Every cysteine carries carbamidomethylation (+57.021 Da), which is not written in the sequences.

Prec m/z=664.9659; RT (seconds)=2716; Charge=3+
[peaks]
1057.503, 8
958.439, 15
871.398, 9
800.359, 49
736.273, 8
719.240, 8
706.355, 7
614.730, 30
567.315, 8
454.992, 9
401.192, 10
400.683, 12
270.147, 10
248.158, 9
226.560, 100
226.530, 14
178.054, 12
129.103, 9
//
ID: QCFADNVTVSAPNNDNAR (90%)
Modifications: only the fixed ones | Chemical formula: C80H125N27O31S | Calculated monoisotopic mass: 1991.8756 Da | Bond coverage: 5 of 17 | Neutral mass: 1991.876 Da
Assigned peaks: y7+ at 800.359, y9+ at 958.439, y7++ at 400.683, y8+ at 871.398, y10+ at 1057.503, b6-NH3+ at 719.240, b6+ at 736.273

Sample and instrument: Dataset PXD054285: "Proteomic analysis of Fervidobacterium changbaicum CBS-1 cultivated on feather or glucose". The sample under study is from Fervidobacterium changbaicum. Digestion of the proteins employed trypsin. Instrument | Orbitrap Exploris 480.